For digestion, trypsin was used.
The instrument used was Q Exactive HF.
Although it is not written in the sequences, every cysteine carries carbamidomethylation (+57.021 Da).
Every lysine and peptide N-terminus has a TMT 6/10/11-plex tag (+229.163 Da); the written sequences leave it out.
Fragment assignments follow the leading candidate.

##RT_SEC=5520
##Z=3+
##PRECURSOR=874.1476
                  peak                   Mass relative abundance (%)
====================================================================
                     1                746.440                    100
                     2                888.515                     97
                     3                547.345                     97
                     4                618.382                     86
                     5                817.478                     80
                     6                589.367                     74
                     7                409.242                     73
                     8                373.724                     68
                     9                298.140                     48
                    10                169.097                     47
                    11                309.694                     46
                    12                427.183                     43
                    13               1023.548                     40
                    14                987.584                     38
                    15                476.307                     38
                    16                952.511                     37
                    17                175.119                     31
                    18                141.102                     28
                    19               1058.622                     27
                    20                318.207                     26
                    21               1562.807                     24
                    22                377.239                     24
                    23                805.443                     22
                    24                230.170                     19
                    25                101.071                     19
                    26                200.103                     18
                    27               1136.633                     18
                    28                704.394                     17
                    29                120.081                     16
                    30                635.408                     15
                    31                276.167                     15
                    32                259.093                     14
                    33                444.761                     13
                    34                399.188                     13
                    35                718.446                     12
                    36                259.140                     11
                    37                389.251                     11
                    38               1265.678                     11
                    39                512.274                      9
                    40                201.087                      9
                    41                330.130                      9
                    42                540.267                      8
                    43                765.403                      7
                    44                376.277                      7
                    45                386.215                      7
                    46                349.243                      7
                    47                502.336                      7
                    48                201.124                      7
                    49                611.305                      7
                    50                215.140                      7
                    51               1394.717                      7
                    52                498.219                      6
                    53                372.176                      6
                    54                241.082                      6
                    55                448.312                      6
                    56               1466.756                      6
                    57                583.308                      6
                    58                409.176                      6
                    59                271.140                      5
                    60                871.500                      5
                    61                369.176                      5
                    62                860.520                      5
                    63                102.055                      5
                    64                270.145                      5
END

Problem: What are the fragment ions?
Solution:
m/z 175.12: y1
m/z 276.17: y2
m/z 389.25: y3
m/z 502.34: y4
m/z 589.37: y5
m/z 704.39: y6
m/z 805.44: y7
m/z 952.51: y8
m/z 1023.55: y9
m/z 512.27: y9^2+
m/z 1136.63: y10
m/z 1265.68: y11
m/z 1394.72: y12
m/z 1562.81: y14
m/z 377.24: b1
m/z 476.31: b2
m/z 547.35: b3
m/z 618.38: b4
m/z 746.44: b5
m/z 817.48: b6
m/z 888.52: b7
m/z 987.58: b8
m/z 1058.62: b9
m/z 259.14: y2-NH3
m/z 349.24: a1
m/z 448.31: a2
m/z 718.45: a5
m/z 860.52: a7
m/z 141.10: internal-AP-CO
m/z 169.10: internal-AP
m/z 200.10: internal-AQ
m/z 201.09: internal-AE
m/z 201.12: internal-SL
m/z 215.14: internal-IT
m/z 241.08: internal-EE-H2O
m/z 259.09: internal-EE
m/z 271.14: internal-AAQ
m/z 298.14: internal-PAE
m/z 330.13: internal-AEE
m/z 369.18: internal-APAE
m/z 372.18: internal-EEL
m/z 427.18: internal-PAEE
m/z 540.27: internal-PAEEL
m/z 611.31: internal-PAEELA
m/z 101.07: Imm-Q
m/z 102.06: Imm-E
m/z 120.08: Imm-F
m/z 230.17: cleaved tag

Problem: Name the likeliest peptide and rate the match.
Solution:
1. FVAAQAAVAPAEELAFTDSLITR: 99%

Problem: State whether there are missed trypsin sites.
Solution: Missed sites: 0.